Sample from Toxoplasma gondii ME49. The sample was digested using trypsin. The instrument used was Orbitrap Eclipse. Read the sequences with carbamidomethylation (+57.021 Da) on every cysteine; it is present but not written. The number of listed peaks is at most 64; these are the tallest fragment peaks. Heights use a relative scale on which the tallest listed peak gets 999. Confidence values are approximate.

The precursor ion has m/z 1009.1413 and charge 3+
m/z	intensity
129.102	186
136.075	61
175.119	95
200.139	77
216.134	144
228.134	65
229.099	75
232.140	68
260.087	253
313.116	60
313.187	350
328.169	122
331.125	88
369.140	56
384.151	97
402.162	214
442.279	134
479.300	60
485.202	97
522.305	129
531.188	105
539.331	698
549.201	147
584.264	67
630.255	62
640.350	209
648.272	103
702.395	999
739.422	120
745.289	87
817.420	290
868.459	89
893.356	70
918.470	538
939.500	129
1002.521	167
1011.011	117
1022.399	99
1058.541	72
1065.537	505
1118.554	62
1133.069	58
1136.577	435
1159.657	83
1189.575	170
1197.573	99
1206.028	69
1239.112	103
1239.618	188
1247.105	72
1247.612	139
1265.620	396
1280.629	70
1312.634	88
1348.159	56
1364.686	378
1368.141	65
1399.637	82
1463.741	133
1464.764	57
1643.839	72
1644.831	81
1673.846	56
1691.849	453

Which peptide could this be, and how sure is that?
SGDAAM[Oxidation]VNMEPSKPMVVEAFTDYPPLGR - very high, 99%

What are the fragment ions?
136.075 [Y immonium], 175.119 [y1], 216.134 [internal SK], 229.099 [internal PM], 232.140 [y2], 260.087 [b3], 313.116 [b4-H2O], 313.187 [internal PSK], 328.169 [internal PMV], 331.125 [b4], 384.151 [b5-H2O], 402.162 [b5], 442.279 [y4], 485.202 [b6-CH4SO], 522.305 [y5-NH3], 531.188 [b6-H2O], 539.331 [y5], 549.201 [b6], 584.264 [b7-CH4SO], 630.255 [b7-H2O], 640.350 [internal PSKPMV], 648.272 [b7], 702.395 [y6], 745.289 [b8-NH3], 817.420 [y7], 893.356 [b9], 918.470 [y8], 1002.521 [y18²⁺], 1022.399 [b10], 1058.541 [y19-NH3²⁺], 1065.537 [y9], 1118.554 [y10-H2O], 1136.577 [y10], 1189.575 [y21²⁺], 1239.112 [y22²⁺], 1239.618 [y22²⁺ M+1], 1247.612 [y11-H2O], 1265.620 [y11], 1280.629 [y23-CH4SO²⁺], 1312.634 [y23²⁺], 1348.159 [y24²⁺], 1364.686 [y12], 1463.741 [y13], 1673.846 [y15-H2O], 1691.849 [y15]

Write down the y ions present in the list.
y1, y2, y4, y5, y6, y7, y8, y9, y10, y11, y12, y13, y15, y18, y21, y22, y23 and y24.

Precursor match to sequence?
The error is -0.3 ppm, given a calculated m/z of 1009.1416.

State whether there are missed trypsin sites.
None were missed.